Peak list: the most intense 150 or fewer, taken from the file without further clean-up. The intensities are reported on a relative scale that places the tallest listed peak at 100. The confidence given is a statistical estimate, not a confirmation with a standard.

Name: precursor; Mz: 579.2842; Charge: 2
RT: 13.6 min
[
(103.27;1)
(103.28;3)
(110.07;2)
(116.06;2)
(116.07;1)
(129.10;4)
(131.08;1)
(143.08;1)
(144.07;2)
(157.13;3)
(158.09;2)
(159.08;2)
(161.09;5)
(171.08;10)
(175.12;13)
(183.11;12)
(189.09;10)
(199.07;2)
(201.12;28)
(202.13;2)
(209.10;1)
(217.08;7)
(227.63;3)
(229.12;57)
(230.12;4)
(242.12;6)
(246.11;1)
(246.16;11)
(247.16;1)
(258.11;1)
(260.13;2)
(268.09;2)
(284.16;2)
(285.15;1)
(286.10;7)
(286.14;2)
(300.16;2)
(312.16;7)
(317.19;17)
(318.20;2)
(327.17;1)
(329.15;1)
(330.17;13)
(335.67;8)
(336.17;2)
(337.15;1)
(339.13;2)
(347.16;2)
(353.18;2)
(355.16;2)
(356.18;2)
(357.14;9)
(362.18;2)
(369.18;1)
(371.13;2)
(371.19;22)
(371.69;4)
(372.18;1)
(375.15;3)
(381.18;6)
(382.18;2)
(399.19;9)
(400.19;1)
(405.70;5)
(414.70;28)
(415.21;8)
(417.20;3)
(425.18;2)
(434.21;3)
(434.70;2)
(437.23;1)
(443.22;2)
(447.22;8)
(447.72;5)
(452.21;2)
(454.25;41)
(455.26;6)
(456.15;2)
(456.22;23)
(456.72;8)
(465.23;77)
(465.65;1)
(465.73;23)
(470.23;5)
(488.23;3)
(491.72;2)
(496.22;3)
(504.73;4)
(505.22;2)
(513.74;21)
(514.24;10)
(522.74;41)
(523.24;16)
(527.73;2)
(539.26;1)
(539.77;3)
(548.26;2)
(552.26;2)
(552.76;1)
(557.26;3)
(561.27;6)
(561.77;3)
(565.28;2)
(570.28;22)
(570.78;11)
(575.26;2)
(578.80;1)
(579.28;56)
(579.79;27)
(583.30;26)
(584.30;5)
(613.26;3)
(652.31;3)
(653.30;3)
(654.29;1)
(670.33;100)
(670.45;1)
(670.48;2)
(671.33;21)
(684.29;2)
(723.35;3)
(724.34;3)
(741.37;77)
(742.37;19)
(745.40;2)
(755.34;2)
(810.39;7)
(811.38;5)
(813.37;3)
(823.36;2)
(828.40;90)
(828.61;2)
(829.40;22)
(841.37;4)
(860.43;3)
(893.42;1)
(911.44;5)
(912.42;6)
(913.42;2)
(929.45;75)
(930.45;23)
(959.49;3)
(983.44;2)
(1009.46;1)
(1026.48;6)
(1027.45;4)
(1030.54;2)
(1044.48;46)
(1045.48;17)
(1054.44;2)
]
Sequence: LDTSASEHAAR
ID confidence: 99%
Other possibilities: none in contention
Modified residues: none
Molecular formula: C46H76N16O19
Calculated monoisotopic mass: 1156.5473 Da
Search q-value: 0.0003
Protein match: ATP synthase gamma chain (atpG, A0A4P6HS73)
Protein positions: 237-247
Peptide ends: one end was not made by the enzyme
Residues the ladder does not order: none
Marked peaks:
imm(H) 110.07
internal-SA-CO 131.08
internal-AA 143.08
y(1)-NH3+ 158.09
internal-SA 159.08
internal-TS-CO 161.09
internal-TS-H2O 171.08
y(1)+ 175.12
internal-TS 189.09
internal-DT-H2O 199.07
a(2)+ 201.12
a(2)+ isotope 202.13
internal-HA 209.10
internal-DT 217.08
b(2)+ 229.12
b(2)+ isotope 230.12
internal-TSA-H2O 242.12
internal-SAS 246.11
y(2)+ 246.16
internal-TSA 260.13
b(3)-H2O+ 312.16
y(3)+ 317.19
y(3)+ isotope 318.20
b(3)+ 330.17
y(6)++ 335.67
y(6)++ isotope 336.17
internal-TSAS 347.16
y(7)-H2O++ 362.18
y(7)++ 371.19
y(7)++ isotope 371.69
internal-DTSA 375.15
b(4)-H2O+ 399.19
y(8)-H2O++ 405.70
y(8)++ 414.70
y(8)++ isotope 415.21
b(4)+ 417.20
y(4)-NH3+ 437.23
y(4)+ 454.25
y(4)+ isotope 455.26
y(9)-H2O++ 456.22
y(9)-H2O++ isotope 456.72
y(9)++ 465.23
y(9)++ isotope 465.73
b(5)-H2O+ 470.23
y(10)-H2O++ 513.74
y(10)-H2O++ isotope 514.24
y(10)++ 522.74
y(10)++ isotope 523.24
b(6)-H2O+ 557.26
y(5)-H2O+ 565.28
precursor-H2O++ 570.28
precursor-H2O++ isotope 570.78
y(5)+ 583.30
y(5)+ isotope 584.30
y(6)-H2O+ 652.31
y(6)-NH3+ 653.30
y(6)+ 670.33
y(6)+ isotope 671.33
y(7)-H2O+ 723.35
y(7)-NH3+ 724.34
y(7)+ 741.37
y(7)+ isotope 742.37
y(8)-H2O+ 810.39
b(8)-H2O+ 823.36
y(8)+ 828.40
y(8)+ isotope 829.40
y(9)-H2O+ 911.44
y(9)+ 929.45
y(9)+ isotope 930.45
b(10)+ 983.44
y(10)-NH3+ 1027.45
y(10)+ 1044.48
y(10)+ isotope 1045.48

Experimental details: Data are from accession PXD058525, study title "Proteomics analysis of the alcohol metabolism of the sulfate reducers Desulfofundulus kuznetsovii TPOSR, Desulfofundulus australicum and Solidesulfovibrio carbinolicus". Protein digestion was performed with trypsin. Run on Orbitrap Exploris 480, fragmented with HCD.